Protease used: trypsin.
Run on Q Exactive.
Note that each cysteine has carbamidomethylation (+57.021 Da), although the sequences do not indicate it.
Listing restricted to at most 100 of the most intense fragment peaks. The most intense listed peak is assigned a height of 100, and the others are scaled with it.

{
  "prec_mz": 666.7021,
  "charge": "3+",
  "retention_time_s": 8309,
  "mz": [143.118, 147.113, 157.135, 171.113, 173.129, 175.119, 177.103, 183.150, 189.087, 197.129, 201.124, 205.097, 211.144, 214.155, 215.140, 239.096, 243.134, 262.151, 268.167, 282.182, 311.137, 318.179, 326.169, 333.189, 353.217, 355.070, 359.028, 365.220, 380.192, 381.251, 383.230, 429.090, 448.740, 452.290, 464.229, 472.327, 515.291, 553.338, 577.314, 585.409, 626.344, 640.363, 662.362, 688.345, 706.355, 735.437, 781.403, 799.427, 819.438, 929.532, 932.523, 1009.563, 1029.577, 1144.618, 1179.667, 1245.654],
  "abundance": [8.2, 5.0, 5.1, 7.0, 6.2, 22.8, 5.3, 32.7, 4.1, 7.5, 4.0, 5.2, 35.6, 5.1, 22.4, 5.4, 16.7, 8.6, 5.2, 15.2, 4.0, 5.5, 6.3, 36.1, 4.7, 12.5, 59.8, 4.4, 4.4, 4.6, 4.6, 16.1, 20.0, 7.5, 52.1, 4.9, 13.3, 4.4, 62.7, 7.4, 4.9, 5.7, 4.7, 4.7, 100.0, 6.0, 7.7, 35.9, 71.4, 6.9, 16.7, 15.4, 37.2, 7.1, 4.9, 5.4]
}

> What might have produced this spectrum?
VAPLATSITDPLIELMASR
Chance of being right: 99%
Other candidates: none found

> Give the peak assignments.
* 706.36 = y6
* 819.44 = y7
* 577.31 = y5
* 464.23 = y4
* 1029.58 = y9
* 333.19 = y3
* 211.14 = internal PL
* 183.15 = internal PL-CO
* 175.12 = y1
* 215.14 = internal IT
* 243.13 = internal IE
* 932.52 = y8
* 282.18 = internal APL
* 515.29 = y9++
* 262.15 = y2
* 143.12 = a2
* 197.13 = internal IT-H2O
* 452.29 = b5
* 1144.62 = y10
* 171.11 = b2
* 326.17 = internal DPL
* 173.13 = internal SI-CO
* 735.44 = b8-H2O
* 640.36 = b7
* 1245.65 = y11
* 268.17 = b3
* 1179.67 = b12
* 353.22 = internal APLA
* 688.35 = y6-H2O
* 383.23 = internal PLAT
* 381.25 = b4
* 553.34 = b6
* 189.09 = internal TS
* 201.12 = internal SI

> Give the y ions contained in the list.
y1, y2, y3, y4, y5, y6, y7, y8, y9, y10 and y11.

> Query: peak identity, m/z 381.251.
m/z 381.251: b4, the first 4 residues (VAPL), charge 1+.